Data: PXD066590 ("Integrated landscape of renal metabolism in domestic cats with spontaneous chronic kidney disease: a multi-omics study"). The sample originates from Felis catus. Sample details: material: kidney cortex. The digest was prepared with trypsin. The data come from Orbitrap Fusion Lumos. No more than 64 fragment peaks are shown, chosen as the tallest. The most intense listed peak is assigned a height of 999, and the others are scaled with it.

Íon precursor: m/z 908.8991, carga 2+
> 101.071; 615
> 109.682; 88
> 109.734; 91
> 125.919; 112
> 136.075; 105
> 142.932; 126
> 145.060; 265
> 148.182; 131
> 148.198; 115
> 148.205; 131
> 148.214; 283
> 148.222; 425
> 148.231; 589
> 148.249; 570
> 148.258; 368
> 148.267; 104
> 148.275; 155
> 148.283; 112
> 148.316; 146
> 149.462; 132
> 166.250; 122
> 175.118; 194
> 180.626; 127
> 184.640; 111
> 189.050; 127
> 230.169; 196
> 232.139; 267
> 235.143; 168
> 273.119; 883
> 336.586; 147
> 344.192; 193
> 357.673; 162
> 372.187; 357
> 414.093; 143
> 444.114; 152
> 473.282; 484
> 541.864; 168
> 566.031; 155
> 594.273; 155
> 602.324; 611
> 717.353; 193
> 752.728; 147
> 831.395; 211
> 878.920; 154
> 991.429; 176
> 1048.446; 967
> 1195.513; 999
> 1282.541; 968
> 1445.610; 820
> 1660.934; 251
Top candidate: SGQVYSFGC[Carbamidomethyl]NDEGALGR (99%)
Elemental formula: C75H113N23O28S; Monoisotopic mass: 1815.7846 Da; Intensity explained: 57%; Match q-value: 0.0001; From protein: RCC1-like domain-containing protein (RCC1, A0ABI7ZWZ1); Residues: 122-138; Organism: Felis catus
Marked peaks:
- 175.118: y1
- 232.139: y2
- 473.282: y5
- 602.324: y6
- 717.353: y7
- 831.395: y8
- 991.429: y9
- 1048.446: y10
- 1195.513: y11
- 1282.541: y12
- 1445.610: y13
- 145.060: b2
- 273.119: b3
- 372.187: b4
- 344.192: a4
- 101.071: immonium Q
- 136.075: immonium Y